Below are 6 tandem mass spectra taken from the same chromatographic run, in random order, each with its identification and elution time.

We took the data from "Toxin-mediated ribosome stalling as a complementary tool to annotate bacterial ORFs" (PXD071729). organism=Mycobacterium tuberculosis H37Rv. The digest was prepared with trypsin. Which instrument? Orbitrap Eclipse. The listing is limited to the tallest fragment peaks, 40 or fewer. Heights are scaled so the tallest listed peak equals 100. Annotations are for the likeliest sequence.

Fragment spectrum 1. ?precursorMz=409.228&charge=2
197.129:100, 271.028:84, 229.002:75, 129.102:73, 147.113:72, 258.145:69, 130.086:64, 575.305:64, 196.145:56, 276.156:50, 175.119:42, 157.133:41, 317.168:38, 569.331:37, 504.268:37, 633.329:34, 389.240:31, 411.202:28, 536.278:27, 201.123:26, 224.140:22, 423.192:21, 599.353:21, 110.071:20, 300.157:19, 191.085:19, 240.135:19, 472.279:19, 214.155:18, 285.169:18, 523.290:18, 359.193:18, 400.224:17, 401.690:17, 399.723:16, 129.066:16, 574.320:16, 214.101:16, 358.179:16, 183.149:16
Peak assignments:
- y1, 147.113
- y2, 276.156
- y3, 423.192
- y4, 536.278
- y5, 633.329
- y5++, 317.168
- y1-H2O, 129.102
- y1-NH3, 130.086
- y2-H2O, 258.145
- y3-CH4SO, 359.193
- y4-CH4SO, 472.279
- y5-CH4SO, 569.331
- y5-CH4SO++, 285.169
- a2, 157.133
- parent-H2O++, 400.224
- internal PLM[Oxidation], 358.179
What it could be: {"LAPLM[Oxidation]EK": "fairly high, 95%"}
Recorded at 39.1 min

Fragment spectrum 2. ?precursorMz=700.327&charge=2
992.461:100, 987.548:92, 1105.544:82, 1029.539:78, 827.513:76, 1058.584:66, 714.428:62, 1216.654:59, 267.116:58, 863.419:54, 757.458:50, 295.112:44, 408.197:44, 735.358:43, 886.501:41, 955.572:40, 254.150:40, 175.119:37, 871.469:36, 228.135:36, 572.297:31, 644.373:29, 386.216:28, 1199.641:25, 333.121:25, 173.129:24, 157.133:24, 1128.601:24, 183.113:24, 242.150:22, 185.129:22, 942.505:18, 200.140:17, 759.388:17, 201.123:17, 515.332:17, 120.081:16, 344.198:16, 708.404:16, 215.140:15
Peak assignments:
- y1, 175.119
- y4, 386.216
- y5, 572.297
- y6, 735.358
- y7, 863.419
- y8, 992.461
- y9, 1105.544
- b2, 295.112
- b3, 408.197
- b3-CH4SO, 344.198
- a2, 267.116
- Imm-F, 120.081
What it could be: {"M[Oxidation]FLEQYWGGPR": "high, 99%"}
Recorded at 89.3 min

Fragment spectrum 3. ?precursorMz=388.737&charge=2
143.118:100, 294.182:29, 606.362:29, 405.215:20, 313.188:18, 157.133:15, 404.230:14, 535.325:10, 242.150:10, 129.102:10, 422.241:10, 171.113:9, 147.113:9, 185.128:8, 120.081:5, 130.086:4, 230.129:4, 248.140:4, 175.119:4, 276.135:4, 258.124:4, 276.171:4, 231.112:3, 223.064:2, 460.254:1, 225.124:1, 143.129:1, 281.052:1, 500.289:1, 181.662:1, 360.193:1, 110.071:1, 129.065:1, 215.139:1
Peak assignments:
- y1, 147.113
- y2, 294.182
- y3, 422.241
- y4, 535.325
- y5, 606.362
- b2, 171.113
- b3, 242.150
- y1-H2O, 129.102
- y1-NH3, 130.086
- y2-H2O, 276.171
- y3-H2O, 404.230
- y3-NH3, 405.215
- a2, 143.118
- internal IA-CO, 157.133
- internal IA, 185.128
- internal QF-CO, 248.140
- internal QF, 276.135
- internal ALQ, 313.188
- internal ALQF, 460.254
- Imm-F, 120.081
What it could be: {"GIALQFK": "high, 99%"}
Recorded at 69.0 min

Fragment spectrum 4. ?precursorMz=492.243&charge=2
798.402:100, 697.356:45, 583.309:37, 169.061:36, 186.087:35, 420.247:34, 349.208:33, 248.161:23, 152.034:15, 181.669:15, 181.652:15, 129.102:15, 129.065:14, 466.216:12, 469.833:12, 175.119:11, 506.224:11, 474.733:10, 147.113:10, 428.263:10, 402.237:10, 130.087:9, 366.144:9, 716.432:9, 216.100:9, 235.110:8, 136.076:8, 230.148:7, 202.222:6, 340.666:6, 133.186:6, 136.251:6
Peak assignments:
- y1, 147.113
- y2, 248.161
- y3, 349.208
- y4, 420.247
- y5, 583.309
- y6, 697.356
- y7, 798.402
- b2, 186.087
- y1-H2O, 129.102
- y1-NH3, 130.087
- y2-H2O, 230.148
- y4-H2O, 402.237
- y6-NH3++, 340.666
- b2-NH3, 169.061
- internal TN, 216.100
- internal YA, 235.110
- Imm-Y, 136.076
What it could be: {"GQTNYATTK": "high, 99%"}
Recorded at 20.3 min

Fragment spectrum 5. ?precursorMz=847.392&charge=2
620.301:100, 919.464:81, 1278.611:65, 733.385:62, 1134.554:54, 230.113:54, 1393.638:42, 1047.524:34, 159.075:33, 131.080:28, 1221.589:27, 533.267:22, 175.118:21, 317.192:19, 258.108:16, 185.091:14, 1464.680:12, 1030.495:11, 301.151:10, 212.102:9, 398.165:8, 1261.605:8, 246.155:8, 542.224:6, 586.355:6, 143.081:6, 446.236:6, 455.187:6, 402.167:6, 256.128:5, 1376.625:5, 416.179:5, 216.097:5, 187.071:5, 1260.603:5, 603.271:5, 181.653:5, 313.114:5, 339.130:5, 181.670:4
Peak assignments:
- y1, 175.118
- y2, 246.155
- y3, 317.192
- y4, 446.236
- y5, 533.267
- y6, 620.301
- y7, 733.385
- y8, 919.464
- y9, 1047.524
- y10, 1134.554
- y11, 1221.589
- y12, 1278.611
- y13, 1393.638
- y14, 1464.680
- b2, 159.075
- b3, 230.113
- b4, 301.151
- b5, 416.179
- y6-NH3, 603.271
- y9-NH3, 1030.495
- y12-H2O, 1260.603
- b3-H2O, 212.102
- b5-H2O, 398.165
- b6-H2O, 455.187
- b7-H2O, 542.224
- a2, 131.080
- internal AA, 143.081
- internal AD, 187.071
- internal SQ, 216.097
- internal AAD, 258.108
What it could be: {"SAAADGSSQWISSEAAR": "high, 99%"}
Recorded at 59.6 min

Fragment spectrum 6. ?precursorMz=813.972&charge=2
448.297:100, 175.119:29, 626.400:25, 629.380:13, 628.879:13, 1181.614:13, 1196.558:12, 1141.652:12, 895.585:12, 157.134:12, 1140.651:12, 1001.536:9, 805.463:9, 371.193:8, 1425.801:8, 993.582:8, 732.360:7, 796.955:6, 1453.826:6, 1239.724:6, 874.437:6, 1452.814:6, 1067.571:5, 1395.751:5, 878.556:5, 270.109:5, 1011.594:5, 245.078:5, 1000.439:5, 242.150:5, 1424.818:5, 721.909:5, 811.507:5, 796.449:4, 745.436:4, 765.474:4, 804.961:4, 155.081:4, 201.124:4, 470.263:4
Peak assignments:
- y1, 175.119
- y6, 626.400
- y8, 895.585
- y8++, 448.297
- y11++, 628.879
- y13++, 721.909
- b3, 242.150
- b4, 371.193
- b5, 470.263
- b7, 732.360
- b9, 1001.536
- b14, 1452.814
- y7-NH3, 765.474
- y8-NH3, 878.556
- y9-NH3, 993.582
- y10-NH3, 1140.651
- y11-NH3, 1239.724
- a2, 157.134
- parent-H2O++, 804.961
- parent-NH3++, 805.463
- internal PG, 155.081
- y11++ isotope, 629.380
- y10-NH3 isotope, 1141.652
- b14 isotope, 1453.826
What it could be: {"AIGEVFDLRPGAIIR": "high, 99%"}
Apparently also in the isolation window: ATDEAETVEVTINGHQWLTGLR/3 at m/z 814.08, with y6 745.436, y9 1067.571, y10 1181.614, y12 1395.751
Recorded at 97.4 min